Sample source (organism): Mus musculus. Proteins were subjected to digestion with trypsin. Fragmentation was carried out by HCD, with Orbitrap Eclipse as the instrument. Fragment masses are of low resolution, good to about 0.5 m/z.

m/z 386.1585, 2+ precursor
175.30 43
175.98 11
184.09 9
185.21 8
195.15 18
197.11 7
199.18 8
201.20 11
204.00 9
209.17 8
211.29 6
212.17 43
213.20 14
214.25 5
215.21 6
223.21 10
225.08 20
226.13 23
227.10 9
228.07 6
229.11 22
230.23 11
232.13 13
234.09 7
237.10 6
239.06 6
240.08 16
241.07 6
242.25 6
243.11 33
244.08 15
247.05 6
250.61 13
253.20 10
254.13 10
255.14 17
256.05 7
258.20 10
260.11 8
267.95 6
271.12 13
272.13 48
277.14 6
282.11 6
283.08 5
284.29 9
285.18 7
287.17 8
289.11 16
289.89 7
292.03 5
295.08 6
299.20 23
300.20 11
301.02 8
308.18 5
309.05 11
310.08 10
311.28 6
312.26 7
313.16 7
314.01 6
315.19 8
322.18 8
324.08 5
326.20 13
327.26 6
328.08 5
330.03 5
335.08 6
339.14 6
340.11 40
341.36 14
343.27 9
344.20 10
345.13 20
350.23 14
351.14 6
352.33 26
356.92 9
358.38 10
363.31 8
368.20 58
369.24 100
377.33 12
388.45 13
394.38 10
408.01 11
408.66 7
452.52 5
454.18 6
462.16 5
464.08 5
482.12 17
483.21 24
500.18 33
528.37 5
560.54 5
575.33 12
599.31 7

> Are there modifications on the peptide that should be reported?
Yes, this peptide has carbamidomethylation on C4.

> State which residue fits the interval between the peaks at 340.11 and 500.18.
The interval measures 160.07 and matches cysteine (C) with carbamidomethylation, residue mass 160.03.

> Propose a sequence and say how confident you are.
DGVC[+57.0215]PSH [90%]

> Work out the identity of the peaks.
272.13 is b3, 340.11 is y3, 500.18 is y4, 243.11 is y2, 377.33 is precursor-H2O 2+, 254.13 is b3-H2O